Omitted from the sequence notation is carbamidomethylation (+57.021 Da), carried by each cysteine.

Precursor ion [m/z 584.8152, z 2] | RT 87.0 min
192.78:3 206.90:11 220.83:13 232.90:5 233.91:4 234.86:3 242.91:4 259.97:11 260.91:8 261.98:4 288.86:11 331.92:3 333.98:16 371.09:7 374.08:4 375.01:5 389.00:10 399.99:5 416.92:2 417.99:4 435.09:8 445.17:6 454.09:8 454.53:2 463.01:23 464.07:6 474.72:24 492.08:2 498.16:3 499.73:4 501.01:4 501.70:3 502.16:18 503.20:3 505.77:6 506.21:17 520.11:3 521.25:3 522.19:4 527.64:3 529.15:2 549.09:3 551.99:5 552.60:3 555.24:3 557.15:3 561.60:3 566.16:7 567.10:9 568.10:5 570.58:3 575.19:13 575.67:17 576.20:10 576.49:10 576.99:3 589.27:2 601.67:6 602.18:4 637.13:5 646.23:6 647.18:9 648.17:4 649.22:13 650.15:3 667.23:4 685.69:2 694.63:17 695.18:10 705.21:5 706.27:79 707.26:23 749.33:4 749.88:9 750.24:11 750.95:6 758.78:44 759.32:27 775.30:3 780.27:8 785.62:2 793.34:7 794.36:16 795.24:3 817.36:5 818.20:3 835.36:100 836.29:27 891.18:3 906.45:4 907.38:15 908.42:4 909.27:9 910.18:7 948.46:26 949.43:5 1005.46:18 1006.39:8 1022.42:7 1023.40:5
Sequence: YGIEGFLELK
Conf.: high, 99%
Could also be: -
PTMs: none
Calculated mass: 1167.6176 Da
Matched intensity: 53%
Cleavages seen: 9 of 9
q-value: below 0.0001
Measured neutral mass: 1167.616 Da
Residues the ladder does not order: none
Peak labels:
* 220.83 = b2
* 259.97 = y2
* 333.98 = b3
* 371.09 = y3-18
* 389.00 = y3
* 435.09 = a4
* 463.01 = b4
* 464.07 = b4+i
* 474.72 = y8^2
* 502.16 = y4
* 520.11 = b5
* 575.67 = precursor-18^2
* 649.22 = y5
* 650.15 = y5+i
* 667.23 = b6
* 706.27 = y6
* 707.26 = y6+i
* 780.27 = b7
* 817.36 = y7-18
* 835.36 = y7
* 836.29 = y7+i
* 891.18 = b8-18
* 909.27 = b8
* 910.18 = b8+i
* 948.46 = y8
* 949.43 = y8+i
* 1005.46 = y9
* 1006.39 = y9+i
* 1022.42 = b9
* 1023.40 = b9+i

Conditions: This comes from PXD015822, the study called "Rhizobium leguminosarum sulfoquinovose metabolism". Sample from Rhizobium cf. leguminosarum. Conditions of this sample: material: whole cell lysate; treatment: sulfoquinovose. The protein sample was treated with trypsin for digestion. MS2 spectra: CID, acquired on LTQ Orbitrap Elite. Fragment masses are of low resolution, good to about 0.5 m/z.